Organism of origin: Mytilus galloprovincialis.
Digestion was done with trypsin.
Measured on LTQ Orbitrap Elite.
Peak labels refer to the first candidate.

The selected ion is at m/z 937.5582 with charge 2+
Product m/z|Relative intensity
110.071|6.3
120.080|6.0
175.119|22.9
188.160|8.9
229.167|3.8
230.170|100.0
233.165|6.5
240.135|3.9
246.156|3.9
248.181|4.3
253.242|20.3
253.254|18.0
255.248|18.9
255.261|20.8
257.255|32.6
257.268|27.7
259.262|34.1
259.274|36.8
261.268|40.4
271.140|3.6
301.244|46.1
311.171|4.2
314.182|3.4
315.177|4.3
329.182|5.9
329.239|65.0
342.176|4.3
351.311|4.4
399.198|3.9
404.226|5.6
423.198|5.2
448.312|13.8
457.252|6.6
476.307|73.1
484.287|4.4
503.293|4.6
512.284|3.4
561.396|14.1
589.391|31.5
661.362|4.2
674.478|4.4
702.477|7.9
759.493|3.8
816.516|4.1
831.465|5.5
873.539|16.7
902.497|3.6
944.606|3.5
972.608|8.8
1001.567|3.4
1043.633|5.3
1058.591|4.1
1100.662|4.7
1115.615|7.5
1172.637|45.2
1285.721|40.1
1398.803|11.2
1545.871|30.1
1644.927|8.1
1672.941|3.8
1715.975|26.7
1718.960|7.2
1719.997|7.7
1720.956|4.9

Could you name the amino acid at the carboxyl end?
Residue: arginine (R).

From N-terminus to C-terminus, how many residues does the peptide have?
Its length is 18 residues.

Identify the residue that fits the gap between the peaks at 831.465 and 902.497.
A gap of 71.032 fits alanine (A), residue mass 71.037.

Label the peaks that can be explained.
y1 +R	175.12
y2 +A	246.16
y4 +GT	404.23
y5 +V	503.29
y7 +SA	661.36
y9 +GL	831.47
y10 +A	902.50
y11 +V	1001.57
y12 +G	1058.59
y13 +G	1115.62
y14 +G	1172.64
y15 +I	1285.72
y16 +I	1398.80
y17 +F	1545.87
b1 +(+229.16)-V	329.24
b2 +F	476.31
b3 +I	589.39
b4 +I	702.48
b5 +G	759.49
b6 +G	816.52
b7 +G	873.54
b8 +V	972.61
b10 +AG	1100.66
a1	301.24
a2	448.31
a3	561.40
a4	674.48
a8	944.61
int GGGV	271.14
int AGLS	329.18
imm F	120.08
intact tag	230.17

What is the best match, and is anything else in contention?
- (+229.16)-VFIIGGGVAGLSAVGTAR (firm)

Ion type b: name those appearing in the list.
b1, b2, b3, b4, b5, b6, b7, b8 and b10.

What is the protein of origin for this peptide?
NAD(P) transhydrogenase, mitochondrial (MGAL_10B079845, A0A8B6HSX3), residues 219 to 236.